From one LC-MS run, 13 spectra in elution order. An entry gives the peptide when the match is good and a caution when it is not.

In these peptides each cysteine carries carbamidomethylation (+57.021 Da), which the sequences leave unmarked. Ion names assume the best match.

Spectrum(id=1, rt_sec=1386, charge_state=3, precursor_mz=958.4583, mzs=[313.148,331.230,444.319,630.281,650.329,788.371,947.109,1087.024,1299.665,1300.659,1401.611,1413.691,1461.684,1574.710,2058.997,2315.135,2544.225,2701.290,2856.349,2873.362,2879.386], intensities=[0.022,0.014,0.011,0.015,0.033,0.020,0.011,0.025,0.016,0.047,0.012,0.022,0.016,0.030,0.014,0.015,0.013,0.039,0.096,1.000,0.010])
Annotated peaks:
- y3 +LAK, 331.230
- y4 +I, 444.319
- y12^2, 650.329
- y13 +N, 1413.691
- y19, 2058.997
- y20^2 +N, 1087.024
- y22 +AA, 2315.135
- y26, 2701.290
- b7, 630.281
- b16, 1574.710
- b4-18, 313.148
- precursor, 2873.362
Call: TAGTNNAANTDRTTANPEDNQSNAILAK (probable)
Mods: none
Theoretical neutral mass: 2872.3547 Da
Precursor error: -0.6 ppm
Share of listed intensity explained: 84%
Protein: TonB-dependent outer membrane channel HutA (hutA, A0A0H3CA06)
Protein positions: 232-259
Taxon: Caulobacter vibrioides

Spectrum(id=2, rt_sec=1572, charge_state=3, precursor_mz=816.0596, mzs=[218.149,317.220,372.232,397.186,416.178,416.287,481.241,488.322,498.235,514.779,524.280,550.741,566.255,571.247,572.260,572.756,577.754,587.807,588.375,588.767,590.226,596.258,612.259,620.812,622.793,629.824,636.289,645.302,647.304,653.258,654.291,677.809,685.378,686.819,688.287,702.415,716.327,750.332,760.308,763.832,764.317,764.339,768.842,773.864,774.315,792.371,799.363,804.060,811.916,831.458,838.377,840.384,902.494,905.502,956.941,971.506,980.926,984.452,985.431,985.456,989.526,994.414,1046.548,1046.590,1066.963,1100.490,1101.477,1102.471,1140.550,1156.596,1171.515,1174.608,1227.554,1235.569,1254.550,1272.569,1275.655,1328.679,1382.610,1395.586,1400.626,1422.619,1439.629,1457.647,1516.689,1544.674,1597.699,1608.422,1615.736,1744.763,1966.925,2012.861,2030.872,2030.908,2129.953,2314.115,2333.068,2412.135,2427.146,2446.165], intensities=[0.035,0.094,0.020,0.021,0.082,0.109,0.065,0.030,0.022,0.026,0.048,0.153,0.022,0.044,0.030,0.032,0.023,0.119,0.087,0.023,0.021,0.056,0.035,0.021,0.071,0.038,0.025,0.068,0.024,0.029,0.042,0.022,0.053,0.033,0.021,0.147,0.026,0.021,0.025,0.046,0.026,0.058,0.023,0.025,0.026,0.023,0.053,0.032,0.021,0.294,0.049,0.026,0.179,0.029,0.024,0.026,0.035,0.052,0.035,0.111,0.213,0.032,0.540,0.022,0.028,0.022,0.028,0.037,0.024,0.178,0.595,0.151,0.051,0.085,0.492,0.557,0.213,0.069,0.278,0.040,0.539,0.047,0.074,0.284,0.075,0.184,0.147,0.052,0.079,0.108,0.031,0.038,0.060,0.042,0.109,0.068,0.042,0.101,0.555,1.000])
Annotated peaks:
- y2 +AK, 218.149
- y3 +V, 317.220
- y4 +V, 416.287
- y6 +TA, 588.375
- y7 +N, 702.415
- y8 +E, 831.458
- y9 +A, 902.494
- y10 +S, 989.526
- y11 +G, 1046.548
- y12 +Q, 1174.608
- y12^2, 587.807
- y13 +T, 1275.655
- y22, 2333.068
- b4, 481.241
- b7 +HGY, 838.377
- b8 +F, 985.456
- b9 +D, 1100.490
- b9^2, 550.741
- b10 +A, 1171.515
- b11 +T, 1272.569
- b12 +Q, 1400.626
- b13 +G, 1457.647
- b14 +S, 1544.674
- b15 +A, 1615.736
- b16 +E, 1744.763
- b19 +NTA, 2030.872
- b20 +V, 2129.953
- y7-17, 685.378
- y10-18, 971.506
- y11-18^2, 514.779
- y12-18, 1156.596
- y13-17^2, 629.824
- y14-18, 1328.679
- b11-18, 1254.550
- b12-18, 1382.610
- b13-18, 1439.629
- b14-18^2, 763.832
- b14-17^2, 764.339
- b15-18, 1597.699
- b15-18^2, 799.363
- b19-18, 2012.861
- a14, 1516.689
- precursor, 2446.165
- int(DATQ), 416.178
Call: IETHHGYFDATQGSAENTAVVAK (confident)
Mods: none
Theoretical neutral mass: 2445.1561 Da
Precursor error: +0.4 ppm
Share of listed intensity explained: 76%
Protein: WecG/TagA-family glycosyltransferase HfsJ (hfsJ, A0A0H3C3R6)
Protein positions: 160-182
Taxon: Caulobacter vibrioides

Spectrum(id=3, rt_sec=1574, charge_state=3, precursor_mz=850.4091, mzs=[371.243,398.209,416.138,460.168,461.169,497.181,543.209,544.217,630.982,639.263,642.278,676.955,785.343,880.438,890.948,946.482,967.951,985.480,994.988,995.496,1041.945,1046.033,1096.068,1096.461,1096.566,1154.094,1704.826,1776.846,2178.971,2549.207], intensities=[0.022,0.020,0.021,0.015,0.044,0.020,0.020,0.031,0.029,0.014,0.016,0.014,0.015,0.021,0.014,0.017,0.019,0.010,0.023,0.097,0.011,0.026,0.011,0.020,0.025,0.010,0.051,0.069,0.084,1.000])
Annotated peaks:
- y3 +PVR, 371.243
- y16, 1776.846
- y18^2 +VI, 994.988
- y20^2 +TT, 1096.068
- b4, 460.168
- b20, 2178.971
- b5-18, 543.209
- b6-18, 642.278
- precursor, 2549.207
- y20^2 iso1, 1096.566
Call: DENTTVIASDKPAAYDRTDDPVR (possible)

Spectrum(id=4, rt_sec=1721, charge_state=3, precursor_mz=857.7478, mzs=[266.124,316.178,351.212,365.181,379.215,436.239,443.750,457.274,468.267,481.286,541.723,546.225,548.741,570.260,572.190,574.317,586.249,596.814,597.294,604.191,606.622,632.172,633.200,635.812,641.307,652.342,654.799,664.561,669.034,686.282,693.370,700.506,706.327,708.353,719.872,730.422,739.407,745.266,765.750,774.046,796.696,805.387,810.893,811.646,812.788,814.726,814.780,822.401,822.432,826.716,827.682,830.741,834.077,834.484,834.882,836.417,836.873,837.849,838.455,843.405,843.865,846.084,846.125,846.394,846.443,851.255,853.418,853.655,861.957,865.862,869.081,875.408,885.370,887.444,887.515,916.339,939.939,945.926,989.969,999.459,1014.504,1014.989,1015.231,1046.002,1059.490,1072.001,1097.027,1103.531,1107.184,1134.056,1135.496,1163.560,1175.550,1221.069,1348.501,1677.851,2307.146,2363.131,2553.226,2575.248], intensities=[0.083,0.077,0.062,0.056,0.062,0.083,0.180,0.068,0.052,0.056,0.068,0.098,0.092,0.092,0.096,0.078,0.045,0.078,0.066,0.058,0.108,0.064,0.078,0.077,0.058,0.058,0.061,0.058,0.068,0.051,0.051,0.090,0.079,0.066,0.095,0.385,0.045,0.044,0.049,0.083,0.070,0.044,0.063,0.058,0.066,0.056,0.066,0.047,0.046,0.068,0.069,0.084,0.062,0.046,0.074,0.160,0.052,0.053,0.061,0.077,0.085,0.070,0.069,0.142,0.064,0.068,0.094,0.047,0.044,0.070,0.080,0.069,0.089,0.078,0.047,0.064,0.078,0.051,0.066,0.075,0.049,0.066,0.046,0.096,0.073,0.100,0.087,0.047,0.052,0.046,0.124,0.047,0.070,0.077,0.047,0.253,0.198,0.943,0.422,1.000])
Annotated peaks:
- y6, 574.317
- y7 +R, 730.422
- y13^2, 652.342
- y17^2, 875.408
- y18^2 +E, 939.939
- y21^2 +TNV, 1097.027
- y23 +GL, 2363.131
- b3 +AHG, 266.124
- b4 +L, 379.215
- b7 +TNV, 693.370
- b8 +E, 822.401
- b11^2 +MDA, 570.260
- b19^2, 999.459
- y14-17^2, 708.353
- b8-17, 805.387
- a4, 351.212
- precursor-64^3, 836.417
Call: AHGLTNVEMDAEGNVM(+15.99)GVRPGTATK (probable)
Mods: oxidation on M16
Theoretical neutral mass: 2570.2217 Da
Precursor error: -0.1 ppm
Share of listed intensity explained: 25%
Protein: Aminoacyl-histidine dipeptidase (CCNA_03127, A0A0H3CE08)
Protein positions: 86-110
Taxon: Caulobacter vibrioides

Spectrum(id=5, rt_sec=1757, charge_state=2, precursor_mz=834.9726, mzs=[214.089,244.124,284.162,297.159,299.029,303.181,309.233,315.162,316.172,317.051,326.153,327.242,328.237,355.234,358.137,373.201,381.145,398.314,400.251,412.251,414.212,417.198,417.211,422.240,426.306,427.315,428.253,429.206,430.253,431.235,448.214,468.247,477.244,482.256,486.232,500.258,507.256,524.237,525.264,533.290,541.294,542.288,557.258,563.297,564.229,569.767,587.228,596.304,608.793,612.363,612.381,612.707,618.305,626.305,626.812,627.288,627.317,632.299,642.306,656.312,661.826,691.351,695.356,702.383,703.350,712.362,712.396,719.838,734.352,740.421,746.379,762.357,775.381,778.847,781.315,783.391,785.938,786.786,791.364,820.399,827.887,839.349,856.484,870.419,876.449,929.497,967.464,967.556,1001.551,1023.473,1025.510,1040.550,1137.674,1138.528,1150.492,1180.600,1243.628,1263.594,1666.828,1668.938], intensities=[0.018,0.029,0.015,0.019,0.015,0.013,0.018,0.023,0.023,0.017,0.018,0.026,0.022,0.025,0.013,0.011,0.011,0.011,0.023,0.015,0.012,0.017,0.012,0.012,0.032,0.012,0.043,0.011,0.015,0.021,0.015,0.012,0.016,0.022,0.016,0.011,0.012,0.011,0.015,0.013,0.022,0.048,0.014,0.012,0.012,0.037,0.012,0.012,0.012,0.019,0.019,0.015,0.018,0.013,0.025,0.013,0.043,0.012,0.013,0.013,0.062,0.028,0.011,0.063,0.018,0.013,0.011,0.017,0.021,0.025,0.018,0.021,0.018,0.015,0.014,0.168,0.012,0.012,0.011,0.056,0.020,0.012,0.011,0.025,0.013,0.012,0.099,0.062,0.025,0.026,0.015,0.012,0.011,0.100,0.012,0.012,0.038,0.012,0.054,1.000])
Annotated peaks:
- y3 +AGR, 303.181
- y4 +Q, 431.235
- y7 +GLT, 702.383
- y13, 1243.628
- b3 +VKV, 327.242
- b4 +V, 426.306
- b6 +GE, 612.363
- b8 +GA, 740.421
- b10 +NL, 967.556
- b12 +GL, 1137.674
- y4-17, 414.212
- y11-17, 1040.550
- y15-18^2, 712.396
- b3-18, 309.233
- a4, 398.314
- precursor, 1668.938
Call: VKVVGEGANLGLTQAGR (probable)
Mods: none
Theoretical neutral mass: 1667.9319 Da
Precursor error: -0.7 ppm
Share of listed intensity explained: 42%
Protein: NAD-specific glutamate dehydrogenase GdhZ (gdhZ, A0A0H3C571)
Protein positions: 1120-1136
Taxon: Caulobacter vibrioides

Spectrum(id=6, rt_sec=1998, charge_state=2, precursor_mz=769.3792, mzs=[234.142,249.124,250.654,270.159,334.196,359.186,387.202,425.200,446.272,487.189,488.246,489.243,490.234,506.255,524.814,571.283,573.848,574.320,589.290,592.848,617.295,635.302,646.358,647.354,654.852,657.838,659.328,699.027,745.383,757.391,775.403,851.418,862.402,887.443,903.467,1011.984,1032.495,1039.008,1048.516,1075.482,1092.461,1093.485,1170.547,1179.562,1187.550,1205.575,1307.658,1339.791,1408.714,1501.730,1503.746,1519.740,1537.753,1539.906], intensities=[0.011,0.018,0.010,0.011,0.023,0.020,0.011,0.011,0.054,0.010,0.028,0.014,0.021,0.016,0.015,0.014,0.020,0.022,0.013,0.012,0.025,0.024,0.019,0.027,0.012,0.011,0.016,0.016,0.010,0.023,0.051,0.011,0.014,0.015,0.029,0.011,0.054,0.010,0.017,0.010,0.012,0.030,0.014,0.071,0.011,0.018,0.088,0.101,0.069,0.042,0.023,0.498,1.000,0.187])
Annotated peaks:
- y3 +LWK, 446.272
- y5 +AE, 646.358
- y6 +E, 775.403
- y7 +Q, 903.467
- y8 +E, 1032.495
- y9 +F, 1179.562
- y10 +K, 1307.658
- y11 +T, 1408.714
- b3 +ETK, 359.186
- b4 +F, 506.255
- b5 +E, 635.302
- b10, 1205.575
- y6-18, 757.391
- b4-18, 488.246
- b4-17, 489.243
- b5-18, 617.295
- b10-18, 1187.550
- precursor, 1537.753
Call: ETKFEQEAELWK (confident)
Mods: none
Theoretical neutral mass: 1536.7460 Da
Precursor error: -1.4 ppm
Share of listed intensity explained: 55%
Protein: Formyltetrahydrofolate deformylase (purU, A0A0H3CE68)
Protein positions: 141-152
Taxon: Caulobacter vibrioides

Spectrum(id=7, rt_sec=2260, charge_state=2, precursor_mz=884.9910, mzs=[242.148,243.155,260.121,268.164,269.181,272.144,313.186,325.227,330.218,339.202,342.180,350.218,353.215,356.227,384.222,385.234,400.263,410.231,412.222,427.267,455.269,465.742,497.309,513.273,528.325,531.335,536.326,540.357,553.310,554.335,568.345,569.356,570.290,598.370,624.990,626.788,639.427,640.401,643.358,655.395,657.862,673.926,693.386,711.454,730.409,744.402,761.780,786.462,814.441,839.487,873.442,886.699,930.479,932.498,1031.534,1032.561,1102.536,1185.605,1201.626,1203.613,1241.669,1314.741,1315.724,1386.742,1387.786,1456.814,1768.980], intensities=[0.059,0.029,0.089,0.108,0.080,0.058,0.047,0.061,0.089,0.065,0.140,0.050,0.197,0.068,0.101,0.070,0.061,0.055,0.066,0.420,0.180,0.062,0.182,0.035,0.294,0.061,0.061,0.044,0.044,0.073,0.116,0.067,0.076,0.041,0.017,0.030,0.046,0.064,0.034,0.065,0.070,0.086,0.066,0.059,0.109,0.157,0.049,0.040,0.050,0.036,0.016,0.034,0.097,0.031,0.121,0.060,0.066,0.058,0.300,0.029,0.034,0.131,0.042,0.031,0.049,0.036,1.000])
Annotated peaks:
- y3 +KPR, 400.263
- y4 +Q, 528.325
- y5 +D, 643.358
- y6 +T, 744.402
- y7 +W, 930.479
- y8 +T, 1031.534
- y10 +GL, 1201.626
- y11 +L, 1314.741
- y11^2, 657.862
- y12^2 +A, 693.386
- y13 +A, 1456.814
- b3 +ALG, 242.148
- b4 +A, 313.186
- b5 +A, 384.222
- b6 +A, 455.269
- b7 +L, 568.345
- b10 +GLT, 839.487
- b13 +WTD, 1241.669
- a5, 356.227
- a6, 427.267
- precursor, 1768.980
Call: ALGAAALGLTWTDQKPR (confident)
Mods: none
Theoretical neutral mass: 1767.9632 Da
Precursor error: +2.4 ppm
Share of listed intensity explained: 54%
Protein: tRNA(Ile)-lysidine synthase (tilS, Q9A3H7)
Protein positions: 76-92
Taxon: Caulobacter vibrioides

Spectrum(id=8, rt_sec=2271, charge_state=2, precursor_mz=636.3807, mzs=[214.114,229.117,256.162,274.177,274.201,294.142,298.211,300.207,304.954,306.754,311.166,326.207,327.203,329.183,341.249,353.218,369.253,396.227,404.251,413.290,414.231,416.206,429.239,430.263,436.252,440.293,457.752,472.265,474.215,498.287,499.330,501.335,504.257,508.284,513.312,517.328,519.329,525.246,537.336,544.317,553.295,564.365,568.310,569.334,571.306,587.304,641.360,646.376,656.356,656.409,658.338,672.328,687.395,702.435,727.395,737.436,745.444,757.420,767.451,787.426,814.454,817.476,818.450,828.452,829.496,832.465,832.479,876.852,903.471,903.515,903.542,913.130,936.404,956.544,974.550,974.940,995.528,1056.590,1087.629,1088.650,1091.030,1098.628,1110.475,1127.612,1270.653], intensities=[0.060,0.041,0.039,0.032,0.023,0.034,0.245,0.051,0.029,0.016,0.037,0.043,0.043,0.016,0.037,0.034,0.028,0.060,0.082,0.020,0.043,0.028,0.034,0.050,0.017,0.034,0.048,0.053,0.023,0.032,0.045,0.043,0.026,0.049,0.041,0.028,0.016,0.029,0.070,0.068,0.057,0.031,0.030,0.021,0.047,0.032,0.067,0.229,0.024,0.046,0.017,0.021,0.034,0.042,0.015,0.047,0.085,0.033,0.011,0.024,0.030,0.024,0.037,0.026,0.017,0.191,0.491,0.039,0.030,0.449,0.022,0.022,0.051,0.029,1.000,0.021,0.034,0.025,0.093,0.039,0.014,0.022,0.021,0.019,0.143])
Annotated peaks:
- y4, 404.251
- y5 +L, 517.328
- y6 +E, 646.376
- y7 +V, 745.444
- y8 +S, 832.479
- y9 +A, 903.515
- y10 +A, 974.550
- y11 +I, 1087.629
- y11^2, 544.317
- b3 +ALI, 298.211
- b4 +A, 369.253
- b5 +A, 440.293
- y5-18, 499.330
- y8-18, 814.454
- y10-18, 956.544
- int(VE), 229.117
- int(AASV), 329.183
Call: ALIAASVELTGVK (confident)
Mods: none
Theoretical neutral mass: 1270.7497 Da
Precursor error: -2.2 ppm
Share of listed intensity explained: 54%
Protein: Alanine--tRNA ligase (alaS, Q9A5C1)
Protein positions: 252-264
Taxon: Caulobacter vibrioides

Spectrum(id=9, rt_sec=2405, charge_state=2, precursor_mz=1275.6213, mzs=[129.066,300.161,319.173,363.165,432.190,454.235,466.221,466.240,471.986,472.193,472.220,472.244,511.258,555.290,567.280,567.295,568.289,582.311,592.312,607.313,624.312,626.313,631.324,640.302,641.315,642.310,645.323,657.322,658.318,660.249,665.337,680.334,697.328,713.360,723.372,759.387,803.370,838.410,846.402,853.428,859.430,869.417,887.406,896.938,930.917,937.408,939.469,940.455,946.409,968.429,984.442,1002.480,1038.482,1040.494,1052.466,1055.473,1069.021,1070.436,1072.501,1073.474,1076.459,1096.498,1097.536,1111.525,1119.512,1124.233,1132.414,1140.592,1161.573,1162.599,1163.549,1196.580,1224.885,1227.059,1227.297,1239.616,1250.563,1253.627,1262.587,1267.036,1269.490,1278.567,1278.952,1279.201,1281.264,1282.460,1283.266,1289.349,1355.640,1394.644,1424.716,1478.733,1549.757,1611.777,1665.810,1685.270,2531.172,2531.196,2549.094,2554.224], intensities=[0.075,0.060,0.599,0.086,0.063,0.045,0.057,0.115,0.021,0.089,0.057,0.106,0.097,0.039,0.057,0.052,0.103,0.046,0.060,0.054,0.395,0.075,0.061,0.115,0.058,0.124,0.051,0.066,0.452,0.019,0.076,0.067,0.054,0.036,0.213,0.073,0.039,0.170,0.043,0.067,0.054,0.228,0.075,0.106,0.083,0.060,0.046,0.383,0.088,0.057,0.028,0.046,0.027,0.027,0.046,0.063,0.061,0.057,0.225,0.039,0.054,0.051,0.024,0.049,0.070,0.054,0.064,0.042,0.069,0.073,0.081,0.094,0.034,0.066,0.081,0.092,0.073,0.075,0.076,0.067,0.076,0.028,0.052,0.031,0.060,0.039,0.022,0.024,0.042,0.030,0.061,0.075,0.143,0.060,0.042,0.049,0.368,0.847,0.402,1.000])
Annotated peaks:
- y3 +SGR, 319.173
- y4 +F, 466.240
- y5 +T, 567.295
- y6 +G, 624.312
- y7 +V, 723.372
- y8 +D, 838.410
- y9 +T, 939.469
- y12 +GSI, 1196.580
- y13 +G, 1253.627
- y16 +GPA, 1478.733
- y17 +A, 1549.757
- y24^2, 1161.573
- b4, 472.220
- b6 +SV, 658.318
- b10, 1072.501
- b17, 1611.777
- b6-18, 640.302
- b8-18, 869.417
- b9-17, 984.442
- b10-17, 1055.473
- b11-18, 1111.525
- b15-17, 1394.644
Call: LDWGSVTQNAGPAGGSITDVGTFSGR (confident)
Mods: none
Theoretical neutral mass: 2549.2146 Da
Precursor error: +5.3 ppm
Share of listed intensity explained: 31%
Protein: Peptidoglycan-associated outer membrane lipoprotein (CCNA_00784, A0A0H3C7T2)
Protein positions: 217-242
Taxon: Caulobacter vibrioides

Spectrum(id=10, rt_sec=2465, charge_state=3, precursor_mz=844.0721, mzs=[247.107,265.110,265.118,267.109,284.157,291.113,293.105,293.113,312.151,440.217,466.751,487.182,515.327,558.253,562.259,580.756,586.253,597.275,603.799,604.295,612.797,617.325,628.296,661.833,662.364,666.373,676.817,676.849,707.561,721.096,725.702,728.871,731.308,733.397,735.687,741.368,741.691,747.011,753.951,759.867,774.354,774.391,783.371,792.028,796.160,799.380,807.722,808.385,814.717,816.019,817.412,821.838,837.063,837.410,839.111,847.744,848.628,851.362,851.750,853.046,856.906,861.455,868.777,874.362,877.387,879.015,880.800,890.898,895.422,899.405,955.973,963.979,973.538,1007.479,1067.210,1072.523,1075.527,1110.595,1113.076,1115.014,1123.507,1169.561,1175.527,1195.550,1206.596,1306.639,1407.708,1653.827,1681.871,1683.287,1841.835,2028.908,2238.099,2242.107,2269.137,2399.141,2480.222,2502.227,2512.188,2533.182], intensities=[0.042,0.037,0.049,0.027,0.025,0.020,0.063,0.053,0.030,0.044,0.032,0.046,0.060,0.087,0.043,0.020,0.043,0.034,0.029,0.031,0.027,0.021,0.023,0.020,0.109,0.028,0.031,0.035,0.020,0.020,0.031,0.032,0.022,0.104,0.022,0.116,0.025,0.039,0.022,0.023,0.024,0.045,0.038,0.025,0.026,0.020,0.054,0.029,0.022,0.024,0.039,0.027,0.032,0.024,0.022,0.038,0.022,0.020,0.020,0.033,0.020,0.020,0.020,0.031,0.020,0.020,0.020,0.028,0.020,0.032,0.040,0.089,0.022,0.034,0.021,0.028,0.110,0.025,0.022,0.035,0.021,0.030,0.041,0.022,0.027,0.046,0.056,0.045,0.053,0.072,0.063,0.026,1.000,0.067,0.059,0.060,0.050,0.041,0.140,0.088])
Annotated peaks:
- y4, 515.327
- y5 +M(+15.99), 662.364
- y6 +A, 733.397
- y8 +NC, 1007.479
- y10^2 +AD, 597.275
- y11 +L, 1306.639
- y16^2, 963.979
- y19 +PDV, 2238.099
- b2 +EY, 293.113
- b10^2, 612.797
- b15^2, 899.405
- y10-18, 1175.527
- b4-18, 487.182
- b5-18, 586.253
- b10-18^2, 603.799
- b15-17^2, 890.898
- b20-18^2, 1169.561
- a2, 265.118
- int(PDVQ), 440.217
- b10-18^2 iso1, 604.295
Call: EYPDVQLEHILADNCAM(+15.99)QLVR (probable)
Mods: oxidation on M17
Theoretical neutral mass: 2529.1992 Da
Precursor error: -1.9 ppm
Share of listed intensity explained: 40%
Protein: 3-isopropylmalate dehydrogenase (leuB, Q9ABN3)
Protein positions: 208-228
Taxon: Caulobacter vibrioides

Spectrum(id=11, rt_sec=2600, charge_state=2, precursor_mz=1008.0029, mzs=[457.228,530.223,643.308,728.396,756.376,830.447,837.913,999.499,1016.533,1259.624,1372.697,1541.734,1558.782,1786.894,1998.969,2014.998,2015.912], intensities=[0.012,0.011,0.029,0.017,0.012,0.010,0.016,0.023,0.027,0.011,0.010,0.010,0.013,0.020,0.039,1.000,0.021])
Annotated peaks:
- y8, 830.447
- y9 +W, 1016.533
- y11 +DQ, 1259.624
- y12 +L, 1372.697
- y13 +W, 1558.782
- y15 +LD, 1786.894
- b4, 457.228
- b5 +W, 643.308
- y13-17, 1541.734
- precursor-17^2, 999.499
- precursor, 2014.998
Call: EVLDWLDQWTGNTRPGK (probable)
Mods: none
Theoretical neutral mass: 2013.9908 Da
Precursor error: +0.2 ppm
Share of listed intensity explained: 91%
Protein: Acylamino-acid-releasing enzyme (CCNA_02065, A0A0H3C9P9)
Protein positions: 684-700
Taxon: Caulobacter vibrioides

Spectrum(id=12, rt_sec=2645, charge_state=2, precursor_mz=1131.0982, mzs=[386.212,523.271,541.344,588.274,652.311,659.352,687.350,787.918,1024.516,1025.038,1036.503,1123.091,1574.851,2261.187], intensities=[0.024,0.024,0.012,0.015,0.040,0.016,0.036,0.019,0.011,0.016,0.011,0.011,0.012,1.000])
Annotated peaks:
- y3 +PNR, 386.212
- y4 +H, 523.271
- y5 +E, 652.311
- y13, 1574.851
- y13^2, 787.918
- b6, 588.274
- b7 +V, 687.350
- a7, 659.352
- precursor, 2261.187
Call: LTQMGGVPTIAWQIIEHPNR (probable)
Mods: none
Theoretical neutral mass: 2260.1787 Da
Precursor error: +1.4 ppm
Share of listed intensity explained: 95%
Protein: 3-methylmercaptopropionyl-CoA ligase (CCNA_01382, A0A0H3C6D9)
Protein positions: 321-340
Taxon: Caulobacter vibrioides

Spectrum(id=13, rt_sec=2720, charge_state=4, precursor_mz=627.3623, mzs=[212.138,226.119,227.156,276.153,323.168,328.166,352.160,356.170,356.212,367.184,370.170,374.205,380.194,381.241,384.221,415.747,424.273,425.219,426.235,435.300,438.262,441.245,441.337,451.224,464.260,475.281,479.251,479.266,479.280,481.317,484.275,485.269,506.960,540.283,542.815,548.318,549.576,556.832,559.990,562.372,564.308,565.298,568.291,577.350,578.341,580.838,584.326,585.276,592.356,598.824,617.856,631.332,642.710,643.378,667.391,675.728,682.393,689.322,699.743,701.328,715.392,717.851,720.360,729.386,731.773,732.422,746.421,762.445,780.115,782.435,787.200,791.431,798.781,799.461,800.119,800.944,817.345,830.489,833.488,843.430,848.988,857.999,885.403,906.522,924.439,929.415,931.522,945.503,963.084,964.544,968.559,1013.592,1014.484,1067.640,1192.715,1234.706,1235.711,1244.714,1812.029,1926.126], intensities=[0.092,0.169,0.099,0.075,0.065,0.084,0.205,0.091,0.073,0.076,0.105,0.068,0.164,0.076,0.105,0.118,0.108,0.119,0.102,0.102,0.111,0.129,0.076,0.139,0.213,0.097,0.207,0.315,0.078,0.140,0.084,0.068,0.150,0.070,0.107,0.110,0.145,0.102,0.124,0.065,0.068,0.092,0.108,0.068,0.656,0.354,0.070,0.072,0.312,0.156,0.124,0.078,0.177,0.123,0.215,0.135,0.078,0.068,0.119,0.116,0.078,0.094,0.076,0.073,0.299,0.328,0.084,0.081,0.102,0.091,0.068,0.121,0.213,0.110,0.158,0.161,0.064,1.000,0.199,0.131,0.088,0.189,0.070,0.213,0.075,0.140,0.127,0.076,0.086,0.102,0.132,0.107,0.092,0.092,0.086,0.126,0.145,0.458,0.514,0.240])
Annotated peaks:
- y4, 464.260
- y5 +L, 577.350
- y8 +PGV, 830.489
- y8^2, 415.747
- y9^2 +H, 484.275
- y12 +PGL, 1234.706
- y12^2, 617.856
- y13^2 +V, 667.391
- y17, 1812.029
- y17^2, 906.522
- y15-18^2, 791.431
- b7-18, 564.308
- int(GPA), 226.119
- int(IHE), 380.194
- y12 iso1, 1235.711
Call: IGSGPAVIVIHEVPGLHPGVLAFAR (probable)
Mods: none
Theoretical neutral mass: 2505.4220 Da
Precursor error: -0.8 ppm
Share of listed intensity explained: 23%
Protein: Esterase lipase family protein (CCNA_00037, A0A0H3C2K6)
Protein positions: 27-51
Taxon: Caulobacter vibrioides

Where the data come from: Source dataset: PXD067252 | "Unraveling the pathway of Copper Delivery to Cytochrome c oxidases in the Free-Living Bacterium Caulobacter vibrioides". The biological source of the sample is Caulobacter vibrioides NA1000. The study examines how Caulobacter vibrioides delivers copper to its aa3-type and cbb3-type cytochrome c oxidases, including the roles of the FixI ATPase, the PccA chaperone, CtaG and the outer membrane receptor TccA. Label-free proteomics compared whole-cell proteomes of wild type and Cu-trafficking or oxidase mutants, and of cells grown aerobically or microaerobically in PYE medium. Sample details: strain: NA1000; material: whole cells. Protease used: trypsin. Instrument | timsTOF Pro.